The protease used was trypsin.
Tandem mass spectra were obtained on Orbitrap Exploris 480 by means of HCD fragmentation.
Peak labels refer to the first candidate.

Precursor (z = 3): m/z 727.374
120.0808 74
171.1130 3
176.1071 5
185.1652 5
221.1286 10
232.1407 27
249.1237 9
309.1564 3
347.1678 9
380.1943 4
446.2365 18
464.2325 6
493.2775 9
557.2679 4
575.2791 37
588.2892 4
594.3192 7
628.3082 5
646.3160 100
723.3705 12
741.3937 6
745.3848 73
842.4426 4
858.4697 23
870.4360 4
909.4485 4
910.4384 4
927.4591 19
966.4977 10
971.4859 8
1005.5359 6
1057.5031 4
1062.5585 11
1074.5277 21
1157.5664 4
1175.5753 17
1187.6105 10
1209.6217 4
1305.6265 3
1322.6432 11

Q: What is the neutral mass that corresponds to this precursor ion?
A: That works out to 2179.100 Da: (m/z − 1.00728) × 3.

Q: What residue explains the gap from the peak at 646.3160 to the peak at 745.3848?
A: For a gap of 99.0688, the match is valine (V), with residue mass 99.0684.

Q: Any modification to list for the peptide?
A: No reportable modification.

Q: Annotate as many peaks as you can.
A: Imm-F at 120.0808, int VA at 171.1130, a2 at 221.1286, y2 at 232.1407, b2 at 249.1237, int PPN at 309.1564, y3 at 347.1678, int PPNA at 380.1943, y4 at 446.2365, int PPNAL at 493.2775, b5 at 557.2679, y5 at 575.2791, b6 at 628.3082, y6 at 646.3160, b7 at 741.3937, y7 at 745.3848, b8 at 842.4426, y8 at 858.4697, y18^2 at 966.4977, b9 at 971.4859, y9 at 1005.5359, y10 at 1062.5585, b11-18 at 1157.5664, b11 at 1175.5753, y11 at 1209.6217, b12-17 at 1305.6265, b12 at 1322.6432

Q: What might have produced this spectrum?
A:
1. FTPPNALTEFGFLVAEVDGR (0.99)

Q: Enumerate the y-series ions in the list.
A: y2, y3, y4, y5, y6, y7, y8, y9, y10, y11 and y18.

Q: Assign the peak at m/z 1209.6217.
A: m/z 1209.6217 is y11: the last 11 residues (FGFLVAEVDGR), charge 1+.

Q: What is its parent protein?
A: Dipeptidyl-peptidase IV (Celly_3275, F0RF75, Cellulophaga lytica), residues 493 to 512.

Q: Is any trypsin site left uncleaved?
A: It has none.